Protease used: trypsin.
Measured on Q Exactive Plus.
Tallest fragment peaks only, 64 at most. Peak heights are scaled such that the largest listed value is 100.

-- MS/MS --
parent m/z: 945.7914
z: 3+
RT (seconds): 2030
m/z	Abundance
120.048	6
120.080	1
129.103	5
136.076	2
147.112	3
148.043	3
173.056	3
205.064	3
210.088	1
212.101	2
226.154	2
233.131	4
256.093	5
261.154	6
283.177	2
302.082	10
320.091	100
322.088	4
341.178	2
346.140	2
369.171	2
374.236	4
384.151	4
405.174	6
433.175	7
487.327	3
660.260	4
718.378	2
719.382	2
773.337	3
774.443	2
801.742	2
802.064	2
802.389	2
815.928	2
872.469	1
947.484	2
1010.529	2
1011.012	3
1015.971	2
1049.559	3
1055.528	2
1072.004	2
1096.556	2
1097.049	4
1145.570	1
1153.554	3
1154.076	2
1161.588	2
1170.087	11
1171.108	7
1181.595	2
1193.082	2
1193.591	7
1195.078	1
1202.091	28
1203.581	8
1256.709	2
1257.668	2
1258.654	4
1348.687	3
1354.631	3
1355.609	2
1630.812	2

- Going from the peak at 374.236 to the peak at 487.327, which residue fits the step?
  The gap comes to 113.091. The residue that fits is leucine or isoleucine (L/I), residue mass 113.084.

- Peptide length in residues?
  26 residues.

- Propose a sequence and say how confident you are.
  DGM[Oxidation]LPNGDFELGPKPSDM[Oxidation]KGTEILNK (confidence 99%)

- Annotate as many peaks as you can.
  Imm-F = 120.080 | y_1-H2O = 129.103 | y_1 = 147.112 | b_2 = 173.056 | int. GM[Oxidation] = 205.064 | int. PN = 212.101 | int. PK = 226.154 | b_3-CH4SO = 256.093 | y_2 = 261.154 | int. GPK = 283.177 | b_3-H2O = 302.082 | b_3 = 320.091 | y_3 = 374.236 | int. PNGD = 384.151 | b_4 = 433.175 | y_4 = 487.327 | int. PNGDFE = 660.260 | y_7 = 774.443 | y_15++ = 815.928 | y_16++ = 872.469 | y_18++ = 1010.529 | y_9 = 1049.559 | y_20++ = 1096.556 | y_20++ isotope = 1097.049 | y_21++ = 1153.554 | y_22-H2O++ = 1193.082 | y_22-NH3++ = 1193.591 | y_22++ = 1202.091 | y_23++ = 1258.654 | y_12 = 1348.687